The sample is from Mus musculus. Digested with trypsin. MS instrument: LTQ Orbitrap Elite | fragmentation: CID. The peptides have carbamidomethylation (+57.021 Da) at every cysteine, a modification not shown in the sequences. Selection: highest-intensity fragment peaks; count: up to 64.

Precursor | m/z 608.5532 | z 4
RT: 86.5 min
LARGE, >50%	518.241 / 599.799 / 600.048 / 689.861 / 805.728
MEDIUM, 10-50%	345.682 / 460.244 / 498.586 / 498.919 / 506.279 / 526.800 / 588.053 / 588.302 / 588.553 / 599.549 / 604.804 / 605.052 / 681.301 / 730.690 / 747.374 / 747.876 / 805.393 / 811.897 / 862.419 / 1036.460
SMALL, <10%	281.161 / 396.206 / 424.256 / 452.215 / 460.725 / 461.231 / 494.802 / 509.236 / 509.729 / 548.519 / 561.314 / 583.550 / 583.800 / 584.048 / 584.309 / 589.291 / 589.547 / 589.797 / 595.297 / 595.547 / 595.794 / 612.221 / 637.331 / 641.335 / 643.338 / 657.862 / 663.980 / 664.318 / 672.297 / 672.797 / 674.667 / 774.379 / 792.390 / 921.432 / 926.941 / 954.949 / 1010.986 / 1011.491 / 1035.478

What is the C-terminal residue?
K = lysine.

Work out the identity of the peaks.
281.161: b5-H2O++, 345.682: b6-H2O++, 396.206: b7-H2O++, 424.256: b4-H2O+, 460.244: y11+++, 460.725: b8-H2O++, 494.802: y8-CH4SO++, 498.586: y12+++, 498.919: y12+++ isotope, 518.241: b9-H2O++, 526.800: y8++, 561.314: b5-H2O+, 584.309: y9++, 641.335: y10++, 657.862: y11-CH4SO++, 663.980: y16+++, 664.318: y16+++ isotope, 681.301: b12-H2O++, 689.861: y11++, 730.690: y18+++, 747.374: y12++, 747.876: y12++ isotope, 792.390: b7-NH3+, 811.897: y13++, 862.419: y14++, 921.432: b8-NH3+, 926.941: y15++, 1010.986: b17-H2O++, 1011.491: b17-NH3++, 1035.478: b9-H2O+, 1036.460: b9-NH3+

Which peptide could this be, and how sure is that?
#1 QLSIHETEDPNDNRYLLVM[+15.9949]K [0.99]

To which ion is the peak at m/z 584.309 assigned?
The peak at m/z 584.309 is y9++: the last 9 residues (DNRYLLVMK), charge 2+.

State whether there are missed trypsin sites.
Uncut after R14; total 1.

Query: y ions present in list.
y8, y9, y10, y11, y12, y13, y14, y15, y16 and y18.